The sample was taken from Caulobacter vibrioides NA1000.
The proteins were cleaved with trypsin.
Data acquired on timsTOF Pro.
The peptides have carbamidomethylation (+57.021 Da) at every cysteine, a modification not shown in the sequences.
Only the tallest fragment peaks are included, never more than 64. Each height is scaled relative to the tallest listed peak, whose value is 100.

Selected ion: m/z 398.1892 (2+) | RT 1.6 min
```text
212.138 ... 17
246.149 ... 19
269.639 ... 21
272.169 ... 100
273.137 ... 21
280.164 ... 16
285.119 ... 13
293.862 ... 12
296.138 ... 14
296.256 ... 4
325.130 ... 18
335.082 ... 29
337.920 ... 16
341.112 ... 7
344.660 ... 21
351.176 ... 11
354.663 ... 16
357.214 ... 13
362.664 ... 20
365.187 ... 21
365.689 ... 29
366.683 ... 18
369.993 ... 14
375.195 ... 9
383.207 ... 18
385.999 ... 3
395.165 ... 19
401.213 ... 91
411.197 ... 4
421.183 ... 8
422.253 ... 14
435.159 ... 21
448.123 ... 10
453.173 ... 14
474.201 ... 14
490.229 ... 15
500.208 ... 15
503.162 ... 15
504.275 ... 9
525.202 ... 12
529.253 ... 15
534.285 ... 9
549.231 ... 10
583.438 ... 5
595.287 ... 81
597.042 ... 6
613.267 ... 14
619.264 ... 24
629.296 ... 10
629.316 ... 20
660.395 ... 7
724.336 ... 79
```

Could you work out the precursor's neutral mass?
In daltons, 794.364, from (m/z − 1.00728) × 2.

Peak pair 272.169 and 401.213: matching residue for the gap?
A gap of 129.044 fits glutamate (E), residue mass 129.043.

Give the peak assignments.
| m/z | ion |
|---|---|
| 272.169 | y2 |
| 401.213 | y3 |
| 269.639 | y4++ |
| 595.287 | y5 |
| 724.336 | y6 |
| 362.664 | y6++ |
| 395.165 | b4 |
| 383.207 | y3-H2O |
| 421.183 | internal GHEP |
| 453.173 | internal EGHE |

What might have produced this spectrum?
- AEGHEPR 99%

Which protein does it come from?
Glycerol kinase (glpK, A0A0H3C917), residues 116 to 122.

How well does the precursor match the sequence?
The computed m/z is 398.1908; the error is therefore -4.1 ppm.

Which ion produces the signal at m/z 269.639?
The peak at m/z 269.639 is the ion y4++, which here means the last 4 residues (HEPR), charge 2+.